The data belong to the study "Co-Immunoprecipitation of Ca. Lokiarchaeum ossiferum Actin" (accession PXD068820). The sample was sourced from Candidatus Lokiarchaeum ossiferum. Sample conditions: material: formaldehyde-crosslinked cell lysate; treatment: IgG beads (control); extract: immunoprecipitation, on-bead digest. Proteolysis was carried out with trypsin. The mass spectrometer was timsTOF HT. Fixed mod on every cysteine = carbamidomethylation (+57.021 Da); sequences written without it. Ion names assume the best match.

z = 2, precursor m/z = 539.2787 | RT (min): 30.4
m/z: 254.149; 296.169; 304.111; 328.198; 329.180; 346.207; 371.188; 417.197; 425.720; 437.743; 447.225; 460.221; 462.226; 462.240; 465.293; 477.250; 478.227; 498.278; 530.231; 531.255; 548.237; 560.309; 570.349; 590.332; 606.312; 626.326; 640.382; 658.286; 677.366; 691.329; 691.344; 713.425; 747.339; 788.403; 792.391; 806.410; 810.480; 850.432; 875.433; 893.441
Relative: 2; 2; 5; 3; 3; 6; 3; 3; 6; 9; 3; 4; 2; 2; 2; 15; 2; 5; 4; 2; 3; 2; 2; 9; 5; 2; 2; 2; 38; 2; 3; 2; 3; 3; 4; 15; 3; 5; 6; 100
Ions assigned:
  254.149 b3-H2O
  328.198 y3-H2O
  329.180 y3-NH3
  346.207 y3
  417.197 internal ISES
  447.225 y8^2
  460.221 y4-NH3
  477.250 y4
  590.332 y5
  677.366 y6
  788.403 y7-H2O
  806.410 y7
  875.433 y8-H2O
  893.441 y8
Sequence: AISESIMQAK, probability 0.99
Molecular formula: C45H80N12O16S; Theoretical neutral mass: 1076.5536 Da; Error: -10.0 ppm; Matched intensity: 72%; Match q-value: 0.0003; Protein match: CoB--CoM heterodisulfide reductase iron-sulfur subunit A (NEF87_004621, A0ABY6HYB2); Location: 343-352; Protein's organism: Candidatus Lokiarchaeum; Residues whose order the peaks leave open: A1-I2, Q8-K10